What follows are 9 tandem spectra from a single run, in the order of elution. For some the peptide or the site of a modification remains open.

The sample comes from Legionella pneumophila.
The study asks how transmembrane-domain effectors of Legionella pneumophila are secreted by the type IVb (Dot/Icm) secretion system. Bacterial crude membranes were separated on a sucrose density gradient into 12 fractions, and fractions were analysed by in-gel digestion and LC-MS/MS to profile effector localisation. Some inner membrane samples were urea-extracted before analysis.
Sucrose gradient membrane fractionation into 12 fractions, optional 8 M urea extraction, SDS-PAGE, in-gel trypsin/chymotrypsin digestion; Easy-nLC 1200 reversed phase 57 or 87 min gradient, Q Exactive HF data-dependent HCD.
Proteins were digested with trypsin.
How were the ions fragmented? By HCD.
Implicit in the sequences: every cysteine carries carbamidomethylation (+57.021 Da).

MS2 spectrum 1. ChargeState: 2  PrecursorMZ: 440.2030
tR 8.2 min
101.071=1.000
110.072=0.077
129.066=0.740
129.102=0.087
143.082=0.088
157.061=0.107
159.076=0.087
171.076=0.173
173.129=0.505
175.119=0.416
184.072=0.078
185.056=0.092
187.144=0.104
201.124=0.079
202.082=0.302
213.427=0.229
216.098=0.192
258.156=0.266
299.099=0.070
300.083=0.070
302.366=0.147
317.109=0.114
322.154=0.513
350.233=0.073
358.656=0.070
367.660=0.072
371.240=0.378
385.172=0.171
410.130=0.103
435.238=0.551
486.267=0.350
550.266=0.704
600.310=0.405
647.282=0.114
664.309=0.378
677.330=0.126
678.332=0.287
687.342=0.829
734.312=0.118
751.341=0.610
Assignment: GASNDIM(ox)R
Conf.: 99%
Also possible: nothing close
Elemental formula: C33H58N12O14S; Theoretical neutral mass: 878.3916 Da; Taxon: Legionella pneumophila
Peak assignments: y1 = 175.119; y2 = 322.154; y3 = 435.238; y4 = 550.266; y5 = 664.309; y6 = 751.341; b2 = 129.066; b3 = 216.098; y2-CH4SO = 258.156; y3-CH4SO = 371.240; y4-CH4SO = 486.267; y5-CH4SO = 600.310; y5-NH3 = 647.282; y6-CH4SO = 687.342; y6-NH3 = 734.312; y6-NH3^2 = 367.660; a2 = 101.071; internal AS = 159.076; internal SN-H2O = 184.072; internal SN = 202.082; internal SND-H2O = 299.099; internal SND = 317.109

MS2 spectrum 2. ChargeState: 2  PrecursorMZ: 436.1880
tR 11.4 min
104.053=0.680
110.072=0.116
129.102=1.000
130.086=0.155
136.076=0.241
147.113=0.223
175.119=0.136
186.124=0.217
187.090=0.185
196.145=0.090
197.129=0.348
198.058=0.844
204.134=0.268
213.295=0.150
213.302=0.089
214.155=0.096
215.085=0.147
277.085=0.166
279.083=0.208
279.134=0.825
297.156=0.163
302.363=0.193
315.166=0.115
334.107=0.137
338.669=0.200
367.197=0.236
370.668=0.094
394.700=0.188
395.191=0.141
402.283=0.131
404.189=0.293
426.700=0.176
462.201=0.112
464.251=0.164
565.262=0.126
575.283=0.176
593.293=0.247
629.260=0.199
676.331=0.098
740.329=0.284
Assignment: MM(ox)EGKPY
Conf.: 95%
Also possible: nothing close
Elemental formula: C37H58N8O12S2; Theoretical neutral mass: 870.3616 Da
Peak assignments: y2 = 279.134; y4 = 464.251; y5 = 593.293; y6 = 740.329; y6^2 = 370.668; b2 = 279.083; y5-H2O = 575.283; y6-CH4SO = 676.331; y6-CH4SO^2 = 338.669; b2-CH4SO = 215.085; prec-CH4SO^2 = 404.189; internal EGK-H2O = 297.156; internal EGK = 315.166; internal M(ox)EG = 334.107; internal M(ox)EGK = 462.201; Imm-M = 104.053; Imm-Y = 136.076

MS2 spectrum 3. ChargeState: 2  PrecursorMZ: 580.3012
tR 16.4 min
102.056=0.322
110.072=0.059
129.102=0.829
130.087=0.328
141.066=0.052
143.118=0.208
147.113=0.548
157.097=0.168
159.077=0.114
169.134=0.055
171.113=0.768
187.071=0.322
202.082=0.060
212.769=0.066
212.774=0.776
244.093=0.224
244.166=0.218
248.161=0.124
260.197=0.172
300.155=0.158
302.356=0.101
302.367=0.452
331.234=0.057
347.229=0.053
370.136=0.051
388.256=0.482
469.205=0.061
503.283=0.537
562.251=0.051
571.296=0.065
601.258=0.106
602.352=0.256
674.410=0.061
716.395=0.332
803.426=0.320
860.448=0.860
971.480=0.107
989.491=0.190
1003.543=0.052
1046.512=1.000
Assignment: LGEGSNVDGAIK
Conf.: 99%
Also possible: nothing close
Elemental formula: C48H82N14O19; Theoretical neutral mass: 1158.5881 Da
Peak assignments: y1 = 147.113; y2 = 260.197; y3 = 331.234; y4 = 388.256; y5 = 503.283; y6 = 602.352; y7 = 716.395; y8 = 803.426; y9 = 860.448; y10 = 989.491; y11 = 1046.512; b2 = 171.113; b3 = 300.155; y1-H2O = 129.102; y1-NH3 = 130.087; y10-H2O = 971.480; a2 = 143.118; prec-H2O^2 = 571.296; internal GE-CO = 159.077; internal GE = 187.071; internal SN = 202.082; internal GEG = 244.093; Imm-E = 102.056

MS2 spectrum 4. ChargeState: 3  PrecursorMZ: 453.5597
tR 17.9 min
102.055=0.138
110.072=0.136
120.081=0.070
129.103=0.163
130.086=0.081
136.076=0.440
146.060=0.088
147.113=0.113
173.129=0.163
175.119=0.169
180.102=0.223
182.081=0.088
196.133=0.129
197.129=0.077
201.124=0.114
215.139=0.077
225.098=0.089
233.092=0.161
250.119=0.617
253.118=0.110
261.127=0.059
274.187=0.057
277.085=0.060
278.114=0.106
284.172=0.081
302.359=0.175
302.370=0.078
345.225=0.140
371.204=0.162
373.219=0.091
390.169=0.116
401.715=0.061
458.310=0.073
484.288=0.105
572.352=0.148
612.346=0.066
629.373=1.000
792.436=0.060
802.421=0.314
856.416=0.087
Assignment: IM(ox)ELDEQLSHK
Conf.: 99%
Also possible: nothing close
Elemental formula: C57H95N15O21S; Theoretical neutral mass: 1357.6548 Da; Taxon: Legionella pneumophila
Peak assignments: y1 = 147.113; y2 = 284.172; y3 = 371.204; y4 = 484.288; y5 = 612.346; y7 = 856.416; b2 = 261.127; b3 = 390.169; y1-H2O = 129.103; y1-NH3 = 130.086; b2-CH4SO = 197.129; Imm-E = 102.055; Imm-H = 110.072

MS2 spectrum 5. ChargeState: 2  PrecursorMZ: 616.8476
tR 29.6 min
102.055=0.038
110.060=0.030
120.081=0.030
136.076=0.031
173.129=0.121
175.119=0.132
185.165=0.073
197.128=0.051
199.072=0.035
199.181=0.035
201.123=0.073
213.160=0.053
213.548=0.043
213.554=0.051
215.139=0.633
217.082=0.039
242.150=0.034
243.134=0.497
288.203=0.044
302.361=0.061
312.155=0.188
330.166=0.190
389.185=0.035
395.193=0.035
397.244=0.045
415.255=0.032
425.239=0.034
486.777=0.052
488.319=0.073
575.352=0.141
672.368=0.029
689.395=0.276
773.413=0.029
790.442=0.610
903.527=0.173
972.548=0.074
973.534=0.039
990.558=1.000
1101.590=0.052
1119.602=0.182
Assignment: IESLTNSSLLR
Conf.: 99%
Also possible: nothing close
Elemental formula: C52H93N15O19; Theoretical neutral mass: 1231.6772 Da
Peak assignments: y1 = 175.119; y2 = 288.203; y4 = 488.319; y5 = 575.352; y6 = 689.395; y7 = 790.442; y8 = 903.527; y9 = 990.558; y10 = 1119.602; b2 = 243.134; b3 = 330.166; y6-NH3 = 672.368; y7-NH3 = 773.413; y9-H2O = 972.548; y9-NH3 = 973.534; y9-H2O^2 = 486.777; y10-H2O = 1101.590; b3-H2O = 312.155; b4-H2O = 425.239; a2 = 215.139; internal SL-CO = 173.129; internal ES-H2O = 199.072; internal SL = 201.123; internal ES = 217.082; Imm-E = 102.055

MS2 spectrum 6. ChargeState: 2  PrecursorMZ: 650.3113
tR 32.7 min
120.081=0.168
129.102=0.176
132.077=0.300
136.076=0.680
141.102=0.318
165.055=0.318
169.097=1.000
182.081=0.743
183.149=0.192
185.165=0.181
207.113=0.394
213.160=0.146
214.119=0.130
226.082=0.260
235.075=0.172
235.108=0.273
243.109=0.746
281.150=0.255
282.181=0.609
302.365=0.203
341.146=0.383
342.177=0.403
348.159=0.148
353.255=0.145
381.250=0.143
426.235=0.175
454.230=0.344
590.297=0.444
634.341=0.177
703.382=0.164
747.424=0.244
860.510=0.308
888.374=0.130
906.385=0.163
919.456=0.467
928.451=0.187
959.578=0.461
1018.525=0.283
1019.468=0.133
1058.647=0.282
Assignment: AYTETPENIVY
Conf.: 80%
Also possible: anything else 20%
Peak assignments: y1 = 182.081; y2 = 281.150; b2 = 235.108; b8 = 906.385; b9 = 1019.468; b8-H2O = 888.374; a2 = 207.113; internal PEN = 341.146; internal PENI = 454.230; Imm-Y = 136.076

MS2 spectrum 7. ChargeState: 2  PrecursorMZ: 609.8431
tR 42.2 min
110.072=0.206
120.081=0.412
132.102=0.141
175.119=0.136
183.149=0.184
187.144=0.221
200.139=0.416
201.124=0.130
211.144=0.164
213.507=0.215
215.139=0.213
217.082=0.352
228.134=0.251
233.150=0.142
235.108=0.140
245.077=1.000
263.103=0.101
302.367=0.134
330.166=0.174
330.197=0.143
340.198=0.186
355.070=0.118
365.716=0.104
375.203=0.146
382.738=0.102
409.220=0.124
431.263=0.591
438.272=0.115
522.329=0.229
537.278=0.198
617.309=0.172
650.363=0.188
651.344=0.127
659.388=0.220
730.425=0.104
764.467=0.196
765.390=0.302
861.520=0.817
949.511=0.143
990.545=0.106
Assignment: NIFLIGPMGAGK picked at isotope +1
Conf.: 30%
Also possible: anything else 70%
Peak assignments: y7 = 617.309; y10 = 990.545; b2 = 228.134; b3 = 375.203; a2 = 200.139; Imm-F = 120.081

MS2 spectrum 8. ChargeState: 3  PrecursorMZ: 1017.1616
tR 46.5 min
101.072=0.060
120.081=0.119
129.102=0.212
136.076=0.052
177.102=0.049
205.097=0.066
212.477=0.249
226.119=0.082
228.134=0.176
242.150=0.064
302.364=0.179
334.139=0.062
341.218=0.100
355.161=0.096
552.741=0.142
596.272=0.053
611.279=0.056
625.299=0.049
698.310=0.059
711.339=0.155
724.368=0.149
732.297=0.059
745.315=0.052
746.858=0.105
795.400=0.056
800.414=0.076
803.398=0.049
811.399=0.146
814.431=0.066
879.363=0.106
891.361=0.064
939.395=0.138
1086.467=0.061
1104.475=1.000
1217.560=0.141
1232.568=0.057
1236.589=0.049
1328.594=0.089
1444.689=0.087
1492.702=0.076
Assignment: KYGFEVSPEQANAAIVQIPQFQEDGHF
Conf.: 90%
Also possible: nothing close
Elemental formula: C139H201N35O43; Theoretical neutral mass: 3048.4618 Da
Peak assignments: y6 = 732.297; y7 = 879.363; y9 = 1104.475; y9^2 = 552.741; y10 = 1217.560; y12 = 1444.689; b5 = 625.299; b6 = 724.368; b7 = 811.399; b11 = 1236.589; b13^2 = 711.339; b14 = 1492.702; b14^2 = 746.858; b15^2 = 803.398; y9-H2O = 1086.467; y11-NH3 = 1328.594; internal GF-CO = 177.102; internal GF = 205.097; internal PQ = 226.119; internal VQ = 228.134; internal QI = 242.150; internal GFE = 334.139; internal IVQ = 341.218; internal PEQ = 355.161; internal PEQANA = 611.279; internal PQFQED = 745.315; Imm-Q = 101.072; Imm-F = 120.081; Imm-Y = 136.076

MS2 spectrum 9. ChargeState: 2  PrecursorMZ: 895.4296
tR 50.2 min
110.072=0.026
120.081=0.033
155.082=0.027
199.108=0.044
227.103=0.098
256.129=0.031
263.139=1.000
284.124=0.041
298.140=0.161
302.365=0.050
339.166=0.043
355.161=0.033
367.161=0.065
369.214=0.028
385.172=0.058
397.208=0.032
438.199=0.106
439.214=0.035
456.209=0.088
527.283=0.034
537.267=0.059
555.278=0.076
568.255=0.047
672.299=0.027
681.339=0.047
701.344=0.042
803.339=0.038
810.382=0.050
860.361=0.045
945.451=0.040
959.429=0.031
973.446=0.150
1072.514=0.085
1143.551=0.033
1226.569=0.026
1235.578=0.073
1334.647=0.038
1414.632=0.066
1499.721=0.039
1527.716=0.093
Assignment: TGPEAVYELEHMGLPF
Conf.: 98%
Also possible: nothing close
Elemental formula: C82H120N18O25S; Theoretical neutral mass: 1788.8393 Da; Taxon: Legionella pneumophila
Peak assignments: y2 = 263.139; y6 = 701.344; y9 = 1072.514; y10 = 1235.578; y11 = 1334.647; b3 = 256.129; b4 = 385.172; b5 = 456.209; b6 = 555.278; b11 = 1226.569; b13 = 1414.632; b14 = 1527.716; b4-H2O = 367.161; b5-H2O = 438.199; b6-H2O = 537.267; a6 = 527.283; a14 = 1499.721; internal GP = 155.082; internal PE-CO = 199.108; internal PE = 227.103; internal GPE = 284.124; internal PEA = 298.140; internal GPEA = 355.161; internal PEAV = 397.208; internal HMGL = 439.214; Imm-H = 110.072; Imm-F = 120.081